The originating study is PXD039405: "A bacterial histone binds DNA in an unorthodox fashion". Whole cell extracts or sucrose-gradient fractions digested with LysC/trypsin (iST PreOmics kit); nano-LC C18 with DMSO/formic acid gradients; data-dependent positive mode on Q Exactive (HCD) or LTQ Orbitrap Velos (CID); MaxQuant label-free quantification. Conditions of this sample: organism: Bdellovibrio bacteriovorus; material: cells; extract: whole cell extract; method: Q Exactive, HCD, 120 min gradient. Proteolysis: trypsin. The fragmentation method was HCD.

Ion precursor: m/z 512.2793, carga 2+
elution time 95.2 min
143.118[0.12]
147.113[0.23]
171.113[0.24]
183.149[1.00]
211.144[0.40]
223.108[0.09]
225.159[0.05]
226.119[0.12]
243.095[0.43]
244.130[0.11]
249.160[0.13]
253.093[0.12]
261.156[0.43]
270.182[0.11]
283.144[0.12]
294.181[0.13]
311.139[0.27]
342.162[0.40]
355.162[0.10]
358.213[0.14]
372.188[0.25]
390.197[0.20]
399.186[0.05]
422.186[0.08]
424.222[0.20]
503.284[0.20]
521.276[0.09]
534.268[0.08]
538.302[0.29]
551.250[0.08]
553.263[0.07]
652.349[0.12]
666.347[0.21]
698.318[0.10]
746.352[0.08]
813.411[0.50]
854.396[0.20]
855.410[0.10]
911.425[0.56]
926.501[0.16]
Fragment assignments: 147.113: y1 +K, 261.156: y2 +N, 390.197: y3 +E, 503.284: y4 +I, 666.347: y5 +Y, 813.411: y6 +F, 926.501: y7 +L, 211.144: b2 +PL, 358.213: b3 +F, 521.276: b4 +Y, 244.130: y2-17, 372.188: y3-18, 183.149: a2, 283.144: int(FY-28), 311.139: int(FY), 424.222: int(LFY), 553.263: int(FYIE)
Proposed sequence: PLFYIENK, 0.99
Mods: none
Elemental formula: C50H74N10O13
Matched intensity: 55%
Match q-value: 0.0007
Species: Bdellovibrio bacteriovorus
Observed mass: 1022.544 Da